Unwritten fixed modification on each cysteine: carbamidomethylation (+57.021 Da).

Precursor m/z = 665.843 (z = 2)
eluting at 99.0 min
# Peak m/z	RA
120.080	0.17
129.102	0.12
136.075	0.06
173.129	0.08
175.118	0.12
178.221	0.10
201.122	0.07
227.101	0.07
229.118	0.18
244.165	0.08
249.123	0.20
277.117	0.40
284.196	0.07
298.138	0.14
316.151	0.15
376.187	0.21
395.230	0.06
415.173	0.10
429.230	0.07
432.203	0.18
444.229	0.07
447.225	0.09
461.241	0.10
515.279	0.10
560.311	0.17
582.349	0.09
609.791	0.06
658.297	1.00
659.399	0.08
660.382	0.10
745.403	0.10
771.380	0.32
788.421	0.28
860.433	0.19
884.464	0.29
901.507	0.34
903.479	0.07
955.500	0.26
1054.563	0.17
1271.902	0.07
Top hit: FEVALLPEPCR
Conf.: very strong, 99%
Chemical formula: C60H95N15O17S
Calculated mass: 1329.6751 Da
Explained intensity: 62%
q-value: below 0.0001
Protein: Retinal guanylyl cyclase 1 (GUCY2D, Q02846)
Organism: Homo sapiens
Precursor neutral mass: 1329.671 Da
Explained peaks: y1 = 175.118 | y3 = 432.203 | y5 = 658.297 | y6 = 771.380 | y7 = 884.464 | y8 = 955.500 | y9 = 1054.563 | b2 = 277.117 | b3 = 376.187 | b4 = 447.225 | b5 = 560.311 | y3-NH3 = 415.173 | a2 = 249.123 | internal EV-CO = 201.122 | internal PE = 227.101 | internal EV = 229.118 | internal VAL = 284.196 | imm F = 120.080

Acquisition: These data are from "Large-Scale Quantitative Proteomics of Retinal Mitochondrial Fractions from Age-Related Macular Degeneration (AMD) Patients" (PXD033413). Biological source: Homo sapiens. Sample details: material: retinal pigment epithelium, organelle-enriched fraction; clinical group: no AMD (Minnesota Grading System stage 1). The digesting enzyme was trypsin. Mass spectrometer: Orbitrap Fusion Lumos.